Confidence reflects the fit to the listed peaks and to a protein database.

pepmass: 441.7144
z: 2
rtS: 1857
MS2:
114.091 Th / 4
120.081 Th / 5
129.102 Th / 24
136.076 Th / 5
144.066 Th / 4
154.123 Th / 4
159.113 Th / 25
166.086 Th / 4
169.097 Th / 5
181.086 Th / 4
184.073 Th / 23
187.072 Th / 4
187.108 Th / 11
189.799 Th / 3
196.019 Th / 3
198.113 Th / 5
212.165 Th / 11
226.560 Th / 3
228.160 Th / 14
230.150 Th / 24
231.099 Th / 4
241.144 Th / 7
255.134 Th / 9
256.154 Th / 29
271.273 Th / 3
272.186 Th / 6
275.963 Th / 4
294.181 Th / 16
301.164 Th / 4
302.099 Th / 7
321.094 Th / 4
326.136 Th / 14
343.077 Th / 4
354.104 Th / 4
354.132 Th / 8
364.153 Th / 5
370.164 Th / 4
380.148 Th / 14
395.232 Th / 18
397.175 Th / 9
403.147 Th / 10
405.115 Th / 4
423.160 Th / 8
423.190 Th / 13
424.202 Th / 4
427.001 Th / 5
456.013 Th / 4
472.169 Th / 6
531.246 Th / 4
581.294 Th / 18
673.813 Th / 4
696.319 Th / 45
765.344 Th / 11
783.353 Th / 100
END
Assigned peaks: 166.086 [y1 +F]; 294.181 [y2 +K]; 395.232 [y3 +T]; 581.294 [y5 +GE]; 696.319 [y6 +D]; 783.353 [y7 +S]; 187.108 [b2 +VS]; 765.344 [y7-18]; 169.097 [b2-18]; 159.113 [a2]; 187.072 [internal GE]; 230.150 [internal TK]; 231.099 [internal ET]; 302.099 [internal DGE]; 403.147 [internal DGET]; 120.081 [Imm-F]
First choice: VSDGETKF (prob. 0.99)
Calculated mass: 881.4131 Da | Precursor error: +1.3 ppm | Bonds covered: 6 of 7 | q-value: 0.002 | From protein: 5'-3' exoribonuclease 1 (XRN1, Q8IZH2) | Protein positions: 730-737 | Taxon: Homo sapiens | Observed mass: 881.414 Da

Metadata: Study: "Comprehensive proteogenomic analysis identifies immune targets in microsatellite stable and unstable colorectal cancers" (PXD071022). The sample originates from Homo sapiens. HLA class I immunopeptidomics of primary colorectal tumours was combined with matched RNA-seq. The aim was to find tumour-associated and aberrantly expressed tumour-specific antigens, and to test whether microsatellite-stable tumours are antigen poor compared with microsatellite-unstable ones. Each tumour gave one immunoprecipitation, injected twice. There was no protease digestion in this experiment. Instrument used: Orbitrap Ascend.